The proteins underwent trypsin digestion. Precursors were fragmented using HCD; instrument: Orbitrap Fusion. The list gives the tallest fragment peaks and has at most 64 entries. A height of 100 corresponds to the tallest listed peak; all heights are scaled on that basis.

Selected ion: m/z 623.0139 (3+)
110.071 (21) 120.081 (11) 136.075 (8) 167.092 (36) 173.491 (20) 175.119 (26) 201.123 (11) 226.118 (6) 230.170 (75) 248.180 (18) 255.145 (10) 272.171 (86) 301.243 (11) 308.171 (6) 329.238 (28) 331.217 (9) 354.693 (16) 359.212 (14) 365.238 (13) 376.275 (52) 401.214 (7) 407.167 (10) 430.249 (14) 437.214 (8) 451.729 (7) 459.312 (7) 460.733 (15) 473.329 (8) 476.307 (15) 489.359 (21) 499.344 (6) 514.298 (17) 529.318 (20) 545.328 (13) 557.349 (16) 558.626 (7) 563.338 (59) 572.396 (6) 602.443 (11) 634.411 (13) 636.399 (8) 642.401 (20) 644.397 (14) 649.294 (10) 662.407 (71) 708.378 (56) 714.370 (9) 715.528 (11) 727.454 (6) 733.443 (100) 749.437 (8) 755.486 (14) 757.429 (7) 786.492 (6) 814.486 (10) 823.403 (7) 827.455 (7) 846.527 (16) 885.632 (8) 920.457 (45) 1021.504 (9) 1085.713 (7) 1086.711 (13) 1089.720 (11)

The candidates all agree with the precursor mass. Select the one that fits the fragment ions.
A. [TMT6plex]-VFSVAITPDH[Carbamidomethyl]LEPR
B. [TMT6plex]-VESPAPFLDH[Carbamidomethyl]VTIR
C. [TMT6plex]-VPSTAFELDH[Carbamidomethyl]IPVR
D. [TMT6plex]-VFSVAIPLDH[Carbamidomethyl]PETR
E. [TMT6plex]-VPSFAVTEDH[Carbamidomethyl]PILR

It is A, [TMT6plex]-VFSVAITPDH[Carbamidomethyl]LEPR.

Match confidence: 90%
Fragment assignments: imm(H) at 110.071, imm(F) at 120.081, y(1) at 175.119, intact tag at 230.170, y(2)-17 at 255.145, y(2) at 272.171, a(1) at 301.243, internal H[Carbamidomethyl]L at 308.171, b(1) at 329.238, y(5)^2+ at 354.693, y(3) at 401.214, internal PDH[Carbamidomethyl] at 407.167, internal H[Carbamidomethyl]LE at 437.214, y(7)-18^2+ at 451.729, y(7)^2+ at 460.733, b(2) at 476.307, y(4) at 514.298, b(3)-18 at 545.328, b(3) at 563.338, a(4) at 634.411, b(4)-18 at 644.397, internal PDH[Carbamidomethyl]LE at 649.294, b(4) at 662.407, y(5) at 708.378, b(5) at 733.443, y(6) at 823.403, b(6) at 846.527, y(7) at 920.457, y(8) at 1021.504